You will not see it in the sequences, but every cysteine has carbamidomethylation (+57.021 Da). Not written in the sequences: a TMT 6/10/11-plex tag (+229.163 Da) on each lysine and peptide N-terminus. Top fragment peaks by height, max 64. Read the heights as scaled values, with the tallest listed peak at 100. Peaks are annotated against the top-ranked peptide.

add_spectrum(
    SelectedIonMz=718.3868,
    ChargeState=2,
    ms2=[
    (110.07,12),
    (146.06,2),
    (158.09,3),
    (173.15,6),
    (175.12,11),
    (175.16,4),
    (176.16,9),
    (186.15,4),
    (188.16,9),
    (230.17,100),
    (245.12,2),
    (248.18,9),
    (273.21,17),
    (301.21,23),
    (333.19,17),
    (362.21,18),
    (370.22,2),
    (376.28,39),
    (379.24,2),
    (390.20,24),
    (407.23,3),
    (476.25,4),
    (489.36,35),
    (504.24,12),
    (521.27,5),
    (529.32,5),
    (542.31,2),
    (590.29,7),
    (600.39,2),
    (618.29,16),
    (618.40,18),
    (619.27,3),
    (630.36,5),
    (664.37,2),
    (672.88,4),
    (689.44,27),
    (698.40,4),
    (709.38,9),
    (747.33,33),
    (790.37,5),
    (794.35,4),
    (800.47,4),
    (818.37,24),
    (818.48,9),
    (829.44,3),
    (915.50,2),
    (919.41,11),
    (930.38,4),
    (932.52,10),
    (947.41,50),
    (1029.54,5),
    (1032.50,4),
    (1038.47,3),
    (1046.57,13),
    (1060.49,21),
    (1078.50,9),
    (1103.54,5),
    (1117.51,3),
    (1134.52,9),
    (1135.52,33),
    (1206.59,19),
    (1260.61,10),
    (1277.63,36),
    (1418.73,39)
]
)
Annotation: 376.28 -> y1, 489.36 -> y2, 618.40 -> y3, 689.44 -> y4, 818.48 -> y5, 932.52 -> y6, 1046.57 -> y7, 390.20 -> b1, 504.24 -> b2, 618.29 -> b3, 747.33 -> b4, 818.37 -> b5, 947.41 -> b6, 1060.49 -> b7, 600.39 -> y3-18, 800.47 -> y5-18, 915.50 -> y6-17, 1029.54 -> y7-17, 930.38 -> b6-17, 362.21 -> a1, 476.25 -> a2, 590.29 -> a3, 790.37 -> a5, 919.41 -> a6, 1032.50 -> a7, 709.38 -> precursor-18^2, 230.17 -> cleaved tag
Best candidate: CNNEAELK (confidence 99%)
Modifications: only the fixed ones; Molecular formula: C54[13C]8H104N14[15N]2O20S; Error: +3.3 ppm; Intensity explained: 60%; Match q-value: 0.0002; Protein: D-alanine--D-alanine ligase (ddl, P63891); Species: Staphylococcus aureus; Precursor neutral mass: 1434.759 Da; Residues whose order the peaks leave open: none

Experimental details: This one is from Staphylococcus aureus. Sample details: tmt mix: ticagrelor doses and temperatures (2D thermal proteome profiling). Enzyme: trypsin. The instrument was Q Exactive.